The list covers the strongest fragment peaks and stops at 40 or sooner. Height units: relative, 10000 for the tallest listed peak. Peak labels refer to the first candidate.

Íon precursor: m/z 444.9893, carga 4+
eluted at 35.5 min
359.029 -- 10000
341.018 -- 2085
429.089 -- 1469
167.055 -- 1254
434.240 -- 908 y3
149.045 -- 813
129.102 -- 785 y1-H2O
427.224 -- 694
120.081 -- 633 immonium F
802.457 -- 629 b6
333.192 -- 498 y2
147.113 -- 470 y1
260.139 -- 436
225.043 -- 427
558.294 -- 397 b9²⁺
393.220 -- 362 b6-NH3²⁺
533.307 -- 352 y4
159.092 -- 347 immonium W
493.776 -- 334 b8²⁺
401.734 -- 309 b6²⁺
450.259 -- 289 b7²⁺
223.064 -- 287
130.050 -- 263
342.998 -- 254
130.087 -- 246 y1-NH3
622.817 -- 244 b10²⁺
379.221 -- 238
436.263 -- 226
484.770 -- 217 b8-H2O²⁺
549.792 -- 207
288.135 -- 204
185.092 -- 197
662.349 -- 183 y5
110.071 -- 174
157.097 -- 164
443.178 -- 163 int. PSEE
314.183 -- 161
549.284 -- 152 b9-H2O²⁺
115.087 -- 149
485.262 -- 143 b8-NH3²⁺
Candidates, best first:
#1 FKRELQPSEEVTWK (firm)
Molecular formula: C81H125N21O24 | Theoretical neutral mass: 1775.9206 Da | Precursor error: +4.2 ppm | Explained intensity: 28% | Bond coverage: 8 of 13 | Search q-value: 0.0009 | Protein: NADH dehydrogenase [ubiquinone] 1 beta subcomplex subunit 1 (NDUFB1, O75438) | Organism: Homo sapiens | Neutral mass: 1775.928 Da

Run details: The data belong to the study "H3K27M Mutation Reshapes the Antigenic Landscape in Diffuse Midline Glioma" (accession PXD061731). This one is from Homo sapiens. Undigested sample; no protease applied. The instrument in this experiment was Orbitrap Exploris 480; ions were fragmented by HCD.